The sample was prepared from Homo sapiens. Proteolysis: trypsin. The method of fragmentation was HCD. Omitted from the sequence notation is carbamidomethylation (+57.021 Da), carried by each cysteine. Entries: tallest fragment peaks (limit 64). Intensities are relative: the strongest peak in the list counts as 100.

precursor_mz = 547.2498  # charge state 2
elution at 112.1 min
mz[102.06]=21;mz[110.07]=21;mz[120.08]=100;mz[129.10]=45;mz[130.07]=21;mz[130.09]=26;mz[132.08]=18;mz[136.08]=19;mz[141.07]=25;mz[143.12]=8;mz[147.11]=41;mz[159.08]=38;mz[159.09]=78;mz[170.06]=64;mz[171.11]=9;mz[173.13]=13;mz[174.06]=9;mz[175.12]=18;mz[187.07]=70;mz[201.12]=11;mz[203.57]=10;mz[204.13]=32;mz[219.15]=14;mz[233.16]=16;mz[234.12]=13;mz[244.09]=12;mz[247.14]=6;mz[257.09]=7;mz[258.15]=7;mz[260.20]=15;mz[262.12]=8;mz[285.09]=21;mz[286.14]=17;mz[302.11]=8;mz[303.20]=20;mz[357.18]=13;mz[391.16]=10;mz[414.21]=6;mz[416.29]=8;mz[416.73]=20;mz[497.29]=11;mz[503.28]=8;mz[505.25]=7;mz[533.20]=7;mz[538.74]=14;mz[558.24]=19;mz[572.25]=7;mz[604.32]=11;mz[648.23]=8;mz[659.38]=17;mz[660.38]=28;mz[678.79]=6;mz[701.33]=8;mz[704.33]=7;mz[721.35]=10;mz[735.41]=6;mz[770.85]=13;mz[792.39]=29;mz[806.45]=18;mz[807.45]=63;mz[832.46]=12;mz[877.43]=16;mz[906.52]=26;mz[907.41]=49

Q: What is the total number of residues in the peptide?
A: Number of residues: 8.

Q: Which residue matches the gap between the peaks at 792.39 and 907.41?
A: The peaks are 115.02 apart, matching aspartate (D) with residue mass 115.03.

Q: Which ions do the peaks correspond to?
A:
159.09 imm W
907.41 y7
129.10 y1-H2O
147.11 y1
792.39 y6
130.09 y1-NH3
102.06 imm E
260.20 y2
538.74 p-NH3++
357.18 internal-NEL
721.35 y5
503.28 y4
302.11 b2
704.33 y5-NH3
533.20 internal-AW(+31.99)NE

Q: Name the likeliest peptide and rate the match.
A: WDAW(+31.99)NELK
P(correct): 90%

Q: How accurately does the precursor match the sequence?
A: Compared with the calculated m/z (547.2511), the error amounts to -2.4 ppm.

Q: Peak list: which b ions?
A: b2.